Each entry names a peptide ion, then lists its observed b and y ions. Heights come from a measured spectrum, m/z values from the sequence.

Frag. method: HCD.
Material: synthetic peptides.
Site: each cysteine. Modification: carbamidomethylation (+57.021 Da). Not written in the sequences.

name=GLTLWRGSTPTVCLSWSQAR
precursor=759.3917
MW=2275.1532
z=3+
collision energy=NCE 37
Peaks
171.113 26 (b2)
175.119 28 (y1)
246.156 5 (y2)
272.160 17 (b3)
374.215 10 (y3)
461.247 40 (y4)
571.324 6 (b5)
647.326 52 (y5)
703.348 7 (y12++)
727.425 12 (b6)
734.358 100 (y6)
847.442 46 (y7)
946.465 10 (y16++)
972.526 26 (b9)
1003.007 8 (y17++)
1007.473 61 (y8)
1053.531 13 (y18++)
1069.579 13 (b10)
1106.541 12 (y9)
1170.627 13 (b11)
1207.589 9 (y10)
1269.695 13 (b12)
1304.642 8 (y11)

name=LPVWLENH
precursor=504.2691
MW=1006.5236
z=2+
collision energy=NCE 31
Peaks
156.077 28 (y1)
211.144 35 (b2)
270.120 31 (y2)
310.213 8 (b3)
349.666 2 (y5++)
399.162 22 (y3)
447.727 55 (y7++)
496.292 9 (b4)
512.246 36 (y4)
609.376 1 (b5)
698.326 100 (y5)
738.419 1 (b6)
797.394 43 (y6)
894.447 16 (y7)

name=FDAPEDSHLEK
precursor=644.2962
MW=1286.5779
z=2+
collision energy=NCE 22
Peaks
147.113 4 (y1)
263.103 46 (b2)
276.155 4 (y2)
334.140 36 (b3)
389.239 3 (y3)
431.193 1 (b4)
477.730 69 (y8++)
513.249 100 (y9++)
526.298 2 (y4)
560.235 1 (b5)
570.762 10 (y10++)
613.330 5 (y5)
675.262 2 (b6)
728.357 4 (y6)
857.400 4 (y7)
899.353 1 (b8)
954.453 45 (y8)
1012.437 2 (b9)
1025.490 10 (y9)
1140.517 3 (y10)
1141.480 4 (b10)

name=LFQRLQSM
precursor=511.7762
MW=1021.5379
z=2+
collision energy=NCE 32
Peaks
150.058 76 (y1)
237.090 68 (y2)
261.160 7 (b2)
329.705 4 (b5++)
365.149 4 (y3)
393.735 2 (b6++)
437.251 4 (b7++)
545.319 83 (b4)
658.404 100 (b5)
786.462 88 (b6)
873.494 14 (b7)

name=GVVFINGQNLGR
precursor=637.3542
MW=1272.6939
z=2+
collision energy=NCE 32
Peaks
157.097 24 (b2)
175.119 5 (y1)
232.140 9 (y2)
256.166 54 (b3)
345.224 4 (y3)
403.234 12 (b4)
436.241 2 (y8++)
459.267 8 (y4)
509.775 2 (y9++)
516.318 1 (b5)
587.326 5 (y5)
644.347 36 (y6)
758.390 100 (y7)
871.474 58 (y8)
1018.543 48 (y9)
1117.611 9 (y10)

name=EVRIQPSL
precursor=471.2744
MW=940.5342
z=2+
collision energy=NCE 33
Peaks
132.102 13 (y1)
219.134 9 (y2)
229.118 2 (b2)
313.685 6 (b5++)
316.187 32 (y3)
362.211 3 (b6++)
385.219 11 (b3)
405.727 2 (b7++)
498.303 12 (b4)
626.362 100 (b5)
713.430 6 (y6)
810.447 12 (b7)

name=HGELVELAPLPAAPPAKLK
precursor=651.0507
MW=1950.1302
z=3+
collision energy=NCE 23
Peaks
327.221 6 (y6++)
389.708 15 (b7++)
425.227 33 (b8++)
446.784 100 (y9++)
473.753 27 (b9++)
530.295 6 (b10++)
536.283 3 (b5)
551.853 33 (y11++)
578.822 3 (b11++)
587.371 6 (y12++)
614.340 6 (b12++)
649.859 3 (b13++)
653.434 30 (y6)
665.325 12 (b6)
724.472 9 (y7)
778.409 15 (b7)
795.509 6 (y8)
849.446 67 (b8)
892.561 70 (y9)
1005.646 3 (y10)
1059.583 30 (b10)
1102.698 12 (y11)

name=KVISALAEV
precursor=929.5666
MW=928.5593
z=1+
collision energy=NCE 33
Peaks
228.171 14 (b2)
247.129 7 (y2)
318.166 9 (y3)
341.255 51 (b3)
428.287 25 (b4)
499.324 100 (b5)
612.408 87 (b6)
683.445 84 (b7)
812.488 57 (b8)

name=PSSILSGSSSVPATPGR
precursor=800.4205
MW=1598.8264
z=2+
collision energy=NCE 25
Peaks
175.119 2 (y1)
185.092 5 (b2)
272.124 9 (b3)
329.193 36 (y3)
385.208 22 (b4)
430.241 7 (y4)
498.292 22 (b5)
501.278 3 (y5)
585.324 10 (b6)
598.331 100 (y6)
608.320 2 (y13++)
642.346 3 (b7)
697.399 9 (y7)
729.378 4 (b8)
784.431 14 (y8)
816.410 4 (b9)
871.463 18 (y9)
903.442 5 (b10)
958.495 12 (y10)
1002.510 21 (b11)
1015.517 42 (y11)
1102.549 73 (y12)
1170.600 3 (b13)
1215.633 38 (y13)
1271.648 9 (b14)
1328.717 5 (y14)
1415.749 6 (y15)
1502.781 2 (y16)

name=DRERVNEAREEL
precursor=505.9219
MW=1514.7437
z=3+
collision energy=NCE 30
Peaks
132.102 75 (y1)
279.143 75 (b4++)
450.220 100 (b7++)
485.739 50 (b8++)
546.288 25 (y4)
558.294 50 (y9++)
617.325 100 (y5)
622.815 100 (y10++)
746.368 50 (y6)
860.411 50 (y7)